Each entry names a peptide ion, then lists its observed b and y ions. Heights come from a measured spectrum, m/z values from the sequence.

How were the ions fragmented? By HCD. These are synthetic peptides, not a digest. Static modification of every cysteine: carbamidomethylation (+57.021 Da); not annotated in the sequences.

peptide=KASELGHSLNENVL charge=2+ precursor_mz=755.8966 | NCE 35
132.102 50 y1
200.139 180 b2
231.170 160 y2
287.171 60 b3
362.193 110 b7++
405.709 260 b8++
416.214 110 b4
462.251 90 b9++
519.272 529 b10++
529.298 130 b5
583.794 809 b11++
586.320 110 b6
640.815 999 b12++
690.349 190 b13++
723.378 370 b7
810.410 180 b8
923.495 250 b9
1037.537 120 b10
1095.579 20 y10
1166.580 130 b11
1280.623 140 b12

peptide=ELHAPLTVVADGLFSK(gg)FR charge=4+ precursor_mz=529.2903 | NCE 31
175.119 100 y1
274.645 40 b5++
322.187 280 y2
326.182 80 y4++
331.187 20 b6++
380.193 160 b3
381.711 70 b7++
399.716 200 y5++
418.559 20 y10+++
431.245 70 b8++
451.230 430 b4
480.779 50 b9++
484.769 110 y7++
485.265 60 y12+++
516.298 20 b10++
542.283 150 y8++
548.283 90 b5
555.310 30 y14+++
564.325 260 y3
573.811 10 b11++
577.801 320 y9++
602.322 20 b12++
627.336 330 y10++
651.357 989 y4
661.367 280 b6
662.370 100 y17+++
676.870 60 y11++
727.394 60 y12++
762.414 380 b7
798.426 999 y5
861.483 220 b8
911.510 80 y6
960.551 10 b9
968.531 200 y7
970.517 30 b17++
1083.558 180 y8
1154.595 140 y9
1203.637 30 b12
1253.664 20 y10

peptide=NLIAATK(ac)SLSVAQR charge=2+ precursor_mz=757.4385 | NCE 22
175.119 110 y1
228.134 390 b2
303.178 150 y2
341.218 599 b3
374.215 500 y3
412.255 280 b4
473.283 220 y4
483.293 160 b5
516.296 30 y9++
551.814 30 y10++
560.315 440 y5
584.340 110 b6
587.333 80 y11++
643.875 450 y12++
673.399 180 y6
700.417 20 y13++
754.446 130 b7
760.431 569 y7
841.478 110 b8
930.537 280 y8
954.562 100 b9
1031.584 500 y9
1041.594 110 b10
1102.621 559 y10
1140.662 40 b11
1173.659 999 y11
1211.699 60 b12
1286.743 180 y12
1339.758 30 b13

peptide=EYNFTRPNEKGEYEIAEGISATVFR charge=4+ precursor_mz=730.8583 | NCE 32
175.119 90 y1
293.113 110 b2
322.187 100 y2
397.232 10 y7++
406.190 20 b6++
407.156 40 b3
421.256 120 y3
522.303 360 y4
554.225 10 b4
593.341 350 y5
668.818 10 b11++
680.373 999 y6
733.339 40 b12++
793.457 70 y7
811.373 120 b6
814.871 10 b13++
850.478 260 y8
879.392 100 b14++
908.426 10 b7
935.934 70 b15++
971.453 50 b16++
979.521 120 y9
1022.469 20 b8
1035.974 30 b17++
1050.558 50 y10
1064.484 130 b18++
1151.512 50 b9
1279.607 20 b10
1465.671 10 b12

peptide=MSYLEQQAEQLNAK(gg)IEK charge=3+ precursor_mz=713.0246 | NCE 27
147.113 160 y1
219.080 360 b2
276.155 160 y2
382.143 410 b3
389.239 300 y3
631.377 220 y4
702.414 230 y5
752.328 190 b6
757.402 519 y12++
816.457 919 y6
821.923 819 y13++
878.465 999 y14++
929.541 569 y7
959.997 999 y15++
1003.513 969 y16++
1057.600 390 y8
1186.643 320 y9
1208.525 220 b10
1257.680 320 y10
1385.738 170 y11

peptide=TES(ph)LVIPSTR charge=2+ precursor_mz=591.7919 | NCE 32
175.119 130 y1
231.098 160 b2
276.167 10 y2
363.199 30 y3
398.096 50 b3
460.251 999 y4
511.180 10 b4
573.336 639 y5
610.248 20 b5
672.404 420 y6
785.488 110 y7
952.486 60 y8

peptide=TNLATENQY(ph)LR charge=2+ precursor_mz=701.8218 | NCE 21
175.119 60 y1
216.098 460 b2
288.203 60 y2
329.182 529 b3
400.219 420 b4
501.267 120 b5
531.233 100 y3
537.734 30 y8++
594.276 629 y9++
630.309 90 b6
651.298 70 y10++
659.291 90 y4
744.352 20 b7
773.334 330 y5
872.411 30 b8
902.377 270 y6
1003.424 999 y7
1074.462 649 y8
1187.546 190 y9
1228.525 20 b10

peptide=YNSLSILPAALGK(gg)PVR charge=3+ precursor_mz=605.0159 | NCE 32
175.119 50 y1
278.114 250 b2
307.193 10 y4++
335.703 30 y5++
365.146 110 b3
371.240 220 y3
392.245 50 y6++
427.764 20 y7++
478.230 10 b4
511.809 559 y9++
565.262 20 b5
568.351 140 y10++
613.378 80 y4
670.399 659 y5
678.346 40 b6
783.484 280 y6
791.430 30 b7
854.521 310 y7
925.558 200 y8
959.520 20 b9
1022.611 999 y9
1030.557 10 b10
1135.695 100 y10
1335.811 20 y12

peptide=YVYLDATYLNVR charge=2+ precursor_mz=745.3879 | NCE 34
175.119 130 y1
263.139 889 b2
274.187 40 y2
388.230 100 y3
426.202 250 b3
501.314 140 y4
539.286 10 b4
654.313 10 b5
664.378 210 y5
765.425 330 y6
836.462 589 y7
951.489 999 y8
1064.573 490 y9
1227.637 669 y10
1326.705 30 y11

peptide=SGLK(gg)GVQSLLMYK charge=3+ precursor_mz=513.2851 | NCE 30
145.061 100 b2
147.113 190 y1
250.645 20 b4++
258.145 120 b3
310.176 529 y2
328.690 90 b6++
334.196 20 y5++
377.712 10 y6++
392.719 40 b7++
436.235 30 b8++
441.217 490 y3
441.741 30 y7++
500.283 180 b4
554.301 649 y4
557.304 210 b5
640.855 130 y10++
656.373 490 b6
667.385 280 y5
697.397 50 y11++
754.417 999 y6
784.431 60 b7
871.463 100 b8
882.475 290 y7
981.544 20 y8
984.547 40 b9
1038.565 80 y9

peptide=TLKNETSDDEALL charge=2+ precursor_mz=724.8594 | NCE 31
132.102 160 y1
215.139 210 b2
245.186 689 y2
457.277 90 b4
502.730 330 b9++
567.251 549 b10++
586.320 200 b5
602.770 320 b11++
687.367 150 b6
774.399 60 b7
889.426 160 b8
1004.453 250 b9
1133.496 190 b10
1204.533 999 b11
1234.580 60 y11
1317.617 60 b12

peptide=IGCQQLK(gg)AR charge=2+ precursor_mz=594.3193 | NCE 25
171.113 60 b2
175.119 210 y1
246.156 490 y2
331.143 320 b3
429.251 40 y6++
459.202 160 b4
488.294 519 y3
509.267 889 y7++
537.777 999 y8++
587.261 200 b5
601.378 519 y4
700.345 160 b6
729.437 529 y5
857.495 380 y6
942.483 200 b7
1013.520 130 b8
1017.526 110 y7
1074.547 260 y8

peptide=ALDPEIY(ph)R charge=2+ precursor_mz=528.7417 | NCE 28
175.119 30 y1
185.128 290 b2
300.155 180 b3
379.168 699 y5++
418.149 80 y2
436.681 140 y6++
531.233 150 y3
660.275 90 y4
757.328 999 y5
872.355 330 y6